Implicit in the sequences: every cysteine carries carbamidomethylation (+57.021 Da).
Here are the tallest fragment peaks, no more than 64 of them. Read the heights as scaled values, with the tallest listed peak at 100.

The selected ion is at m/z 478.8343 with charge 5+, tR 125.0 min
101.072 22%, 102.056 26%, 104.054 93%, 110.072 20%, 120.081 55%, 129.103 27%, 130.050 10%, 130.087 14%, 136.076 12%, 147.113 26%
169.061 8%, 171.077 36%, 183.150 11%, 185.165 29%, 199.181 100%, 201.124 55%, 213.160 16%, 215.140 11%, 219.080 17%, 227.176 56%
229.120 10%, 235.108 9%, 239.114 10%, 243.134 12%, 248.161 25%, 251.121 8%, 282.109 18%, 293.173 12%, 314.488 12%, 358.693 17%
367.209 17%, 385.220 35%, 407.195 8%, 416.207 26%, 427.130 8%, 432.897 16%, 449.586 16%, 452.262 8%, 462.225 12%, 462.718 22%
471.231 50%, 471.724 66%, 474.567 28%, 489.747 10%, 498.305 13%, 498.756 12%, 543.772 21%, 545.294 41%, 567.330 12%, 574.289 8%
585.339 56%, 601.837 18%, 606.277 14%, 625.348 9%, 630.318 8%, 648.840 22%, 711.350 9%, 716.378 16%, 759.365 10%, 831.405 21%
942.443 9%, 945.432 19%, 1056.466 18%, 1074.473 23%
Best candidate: LLEGEESRLESGMQN[Deamidated]MSIHTK (confidence 90%)
Mods: deamidation on N15
Elemental formula: C98H164N28O37S2
Monoisotopic mass: 2389.1254 Da
Mass error: +4.1 ppm
Intensity explained: 59%
Cleavages seen: 8 of 20
Precursor neutral mass: 2389.135 Da
Order not shown by the fragments: E3-Q14
Fragment assignments:
m/z 101.072: immonium Q
m/z 102.056: immonium E
m/z 104.054: immonium M
m/z 110.072: immonium H
m/z 129.103: y1-H2O
m/z 130.087: y1-NH3
m/z 147.113: y1
m/z 199.181: a2
m/z 201.124: int. SI
m/z 215.140: int. LE-CO
m/z 219.080: int. MS
m/z 227.176: b2
m/z 239.114: int. HT
m/z 243.134: int. LE
m/z 248.161: y2
m/z 293.173: y5^2+
m/z 358.693: y6^2+
m/z 367.209: y3-H2O
m/z 385.220: y3
m/z 416.207: y7^2+
m/z 471.231: y8-H2O^2+
m/z 471.724: y8-NH3^2+
m/z 498.305: y4
m/z 567.330: y5-H2O
m/z 585.339: y5
m/z 716.378: y6
m/z 831.405: y7
m/z 942.443: y8-NH3

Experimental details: This one is from Homo sapiens. Sample details: material: colorectal tissue, microdissected cells (FFPE); clinical group: adenoma. Digestion enzyme: trypsin. Fragmented by HCD.